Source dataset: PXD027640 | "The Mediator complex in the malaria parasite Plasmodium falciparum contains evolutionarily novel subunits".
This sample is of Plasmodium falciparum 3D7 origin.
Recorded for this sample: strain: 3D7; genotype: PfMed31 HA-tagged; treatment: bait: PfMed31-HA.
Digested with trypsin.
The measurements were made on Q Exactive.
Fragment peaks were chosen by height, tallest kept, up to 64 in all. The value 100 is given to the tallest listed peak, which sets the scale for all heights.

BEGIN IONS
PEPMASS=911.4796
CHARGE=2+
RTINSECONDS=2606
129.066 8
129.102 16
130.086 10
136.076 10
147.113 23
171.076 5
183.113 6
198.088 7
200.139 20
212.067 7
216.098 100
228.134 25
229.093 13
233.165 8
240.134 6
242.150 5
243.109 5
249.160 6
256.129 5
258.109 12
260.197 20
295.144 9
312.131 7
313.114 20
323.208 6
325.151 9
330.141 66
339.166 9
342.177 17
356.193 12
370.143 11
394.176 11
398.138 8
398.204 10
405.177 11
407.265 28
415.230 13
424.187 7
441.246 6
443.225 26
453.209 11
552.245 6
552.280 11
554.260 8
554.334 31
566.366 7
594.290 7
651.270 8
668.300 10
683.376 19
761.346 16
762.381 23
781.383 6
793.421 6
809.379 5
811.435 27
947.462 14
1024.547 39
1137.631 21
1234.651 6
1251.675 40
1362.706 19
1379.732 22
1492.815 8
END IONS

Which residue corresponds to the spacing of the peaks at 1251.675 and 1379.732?
A difference of 128.057 is observed; it matches glutamine (Q), residue mass 128.059.

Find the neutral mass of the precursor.
Multiplying (m/z − 1.00728) by 2 gives a neutral mass of 1820.945 Da.

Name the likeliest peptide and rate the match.
TNNLQNLNVQEFFIK
Assignment confidence: high, 99%

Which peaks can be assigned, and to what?
  129.102 y(1)-H2O
  130.086 y(1)-NH3
  147.113 y(1)
  198.088 b(2)-H2O
  200.139 internal NL-CO
  216.098 b(2)
  228.134 internal NL
  229.093 internal NN
  242.150 internal LQ
  243.109 internal QN
  258.109 internal QE
  260.197 y(2)
  295.144 internal FF
  312.131 b(3)-H2O
  313.114 b(3)-NH3
  330.141 b(3)
  342.177 internal NNL
  356.193 internal NLQ
  405.177 internal QEF
  407.265 y(3)
  415.230 a(4)
  424.187 internal EFF
  441.246 internal NLNV
  443.225 b(4)
  552.245 internal QEFF
  554.260 b(5)-NH3
  554.334 y(4)
  668.300 b(6)-NH3
  683.376 y(5)
  781.383 b(7)-NH3
  793.421 y(6)-H2O
  811.435 y(6)
  1024.547 y(8)
  1137.631 y(9)
  1234.651 y(10)-NH3
  1251.675 y(10)
  1362.706 y(11)-NH3
  1379.732 y(11)
  1492.815 y(12)

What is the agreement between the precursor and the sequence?
The m/z calculates to 911.4783, so the error is +1.4 ppm.

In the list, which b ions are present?
b2, b3 and b4.

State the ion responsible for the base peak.
The m/z 216.098 peak is b(2), meaning the first 2 residues (TN), charge 1+.

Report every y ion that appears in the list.
y1, y2, y3, y4, y5, y6, y8, y9, y10, y11 and y12.